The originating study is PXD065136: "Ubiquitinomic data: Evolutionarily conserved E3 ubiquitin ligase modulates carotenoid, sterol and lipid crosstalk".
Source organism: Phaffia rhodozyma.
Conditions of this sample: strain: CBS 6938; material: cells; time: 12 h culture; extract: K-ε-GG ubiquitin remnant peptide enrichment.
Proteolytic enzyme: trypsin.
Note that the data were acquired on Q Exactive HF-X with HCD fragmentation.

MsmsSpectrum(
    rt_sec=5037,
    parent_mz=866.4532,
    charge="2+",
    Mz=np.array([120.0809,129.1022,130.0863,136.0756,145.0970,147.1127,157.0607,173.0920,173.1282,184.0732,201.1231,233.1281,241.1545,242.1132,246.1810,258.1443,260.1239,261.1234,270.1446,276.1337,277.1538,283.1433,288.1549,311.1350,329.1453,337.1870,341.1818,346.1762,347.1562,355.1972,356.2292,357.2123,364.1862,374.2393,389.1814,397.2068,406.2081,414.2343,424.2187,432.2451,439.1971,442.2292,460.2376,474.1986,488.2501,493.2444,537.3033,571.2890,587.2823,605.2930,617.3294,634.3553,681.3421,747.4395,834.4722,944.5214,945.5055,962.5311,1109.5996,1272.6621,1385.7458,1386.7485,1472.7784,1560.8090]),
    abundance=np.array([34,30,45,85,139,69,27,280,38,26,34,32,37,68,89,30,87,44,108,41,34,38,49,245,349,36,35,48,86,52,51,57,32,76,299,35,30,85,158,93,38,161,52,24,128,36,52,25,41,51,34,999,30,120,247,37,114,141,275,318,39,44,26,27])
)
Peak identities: {"147.11": "y1", "246.18": "y2", "374.24": "y3", "537.30": "y4", "634.36": "y5", "747.44": "y6", "834.47": "y7", "962.53": "y8", "1109.60": "y9", "1272.66": "y10", "1385.75": "y11", "1472.78": "y12", "173.09": "b2", "260.12": "b3", "347.16": "b4", "460.24": "b5", "129.10": "y1-H2O", "130.09": "y1-NH3", "356.23": "y3-H2O", "357.21": "y3-NH3", "617.33": "y5-NH3", "944.52": "y8-H2O", "945.51": "y8-NH3", "242.11": "b3-H2O", "329.15": "b4-H2O", "442.23": "b5-H2O", "605.29": "b6-H2O", "145.10": "a2", "432.25": "a5", "173.13": "SI-CO internal", "201.12": "SI internal", "233.13": "PY-CO internal", "261.12": "PY internal", "270.14": "SSI-H2O internal", "276.13": "FQ internal", "277.15": "IY internal", "288.15": "SSI internal", "346.18": "SIY-H2O internal", "364.19": "SIY internal", "389.18": "PYQ internal", "439.20": "YFQ internal", "488.25": "PYQV internal", "120.08": "immonium F", "136.08": "immonium Y", "1386.75": "y11 M+1"}
Rank 1: TASSIYFQSLPYQVK
Chance of being right: 99%
Modifications: none; Monoisotopic mass: 1730.8879 Da; Matched intensity: 84%; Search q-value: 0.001; From protein: Serine hydroxymethyltransferase (A0A0F7SJC7); Location: 186-200; Observed mass: 1730.892 Da; Residues whose order the peaks leave open: T1-A2